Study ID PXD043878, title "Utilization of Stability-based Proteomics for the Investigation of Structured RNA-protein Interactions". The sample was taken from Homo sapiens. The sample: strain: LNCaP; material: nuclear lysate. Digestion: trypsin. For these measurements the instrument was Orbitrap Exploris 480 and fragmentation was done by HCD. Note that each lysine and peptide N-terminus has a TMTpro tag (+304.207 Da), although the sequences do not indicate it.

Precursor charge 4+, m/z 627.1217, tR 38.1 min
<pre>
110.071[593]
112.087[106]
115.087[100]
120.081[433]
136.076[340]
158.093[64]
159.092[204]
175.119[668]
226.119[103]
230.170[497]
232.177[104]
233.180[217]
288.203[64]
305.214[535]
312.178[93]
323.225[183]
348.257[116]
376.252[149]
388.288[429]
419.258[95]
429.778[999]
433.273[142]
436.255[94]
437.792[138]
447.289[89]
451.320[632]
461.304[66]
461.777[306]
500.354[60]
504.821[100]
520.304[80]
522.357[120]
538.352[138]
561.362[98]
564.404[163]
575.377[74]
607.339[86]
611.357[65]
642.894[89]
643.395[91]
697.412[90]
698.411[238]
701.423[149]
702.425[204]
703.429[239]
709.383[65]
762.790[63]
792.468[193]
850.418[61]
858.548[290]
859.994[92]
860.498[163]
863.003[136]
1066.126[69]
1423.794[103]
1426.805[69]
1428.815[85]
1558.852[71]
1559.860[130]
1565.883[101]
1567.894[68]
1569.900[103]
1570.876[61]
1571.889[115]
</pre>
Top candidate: AAEKLYLADPM(ox)KAR
Posterior probability: 99%
Elemental formula: C94[13C]21H192N22[15N]6O30S; Error: -1.2 ppm; Share of listed intensity explained: 37%; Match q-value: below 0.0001; Protein: Signal recognition particle 9 kDa protein (SRP9, P49458); Location: 13-26; Organism: Homo sapiens; Precursor neutral mass: 2504.458 Da
Fragment annotation: imm. R-NH3 112.087 | imm. Y 136.076 | y1-NH3 158.093 | y1 175.119 | tag ion 305.214 | a1 348.257 | b1 376.252 | y5-CH4SO²⁺ 429.778 | b2 447.289 | y5²⁺ 461.777 | b4²⁺ 504.821 | b5²⁺ 561.362 | y8²⁺ 611.357 | b6²⁺ 642.894 | b6²⁺+i 643.395 | b9²⁺ 792.468 | y5-CH4SO 858.548